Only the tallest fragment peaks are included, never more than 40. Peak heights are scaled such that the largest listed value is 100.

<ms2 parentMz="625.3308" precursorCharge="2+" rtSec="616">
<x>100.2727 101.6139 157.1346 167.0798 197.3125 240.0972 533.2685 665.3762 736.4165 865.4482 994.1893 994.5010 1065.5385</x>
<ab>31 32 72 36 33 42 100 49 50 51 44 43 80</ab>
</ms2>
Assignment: ALAEEAYKAGAR
Match confidence: 0.90
Other contenders: none
PTMs: none
Calculated monoisotopic mass: 1248.6463 Da
Share of listed intensity explained: 67%
Backbone bonds with an ion: 5 of 11
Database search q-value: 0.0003
Source protein: Aminopeptidase (CPZ25_020155, A0A4P9CCT0)
Residues: 40-51
Measured neutral mass: 1248.647 Da
Matched peaks:
665.3762 y6
736.4165 y7
865.4482 y8
994.5010 y9
1065.5385 y10
533.2685 y10++
157.1346 a2

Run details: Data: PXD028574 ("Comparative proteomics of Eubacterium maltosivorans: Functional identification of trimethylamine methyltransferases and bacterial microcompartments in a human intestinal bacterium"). The specimen is from Eubacterium maltosivorans. The sample: material: cells; medium: basal medium with 2.5 g/L peptone and 2.5 g/L yeast extract; treatment: carnitine; dose: 20 mM; time: late exponential phase. Proteins were proteolysed with trypsin. The instrument in this experiment was Orbitrap Exploris 480; ions were fragmented by HCD.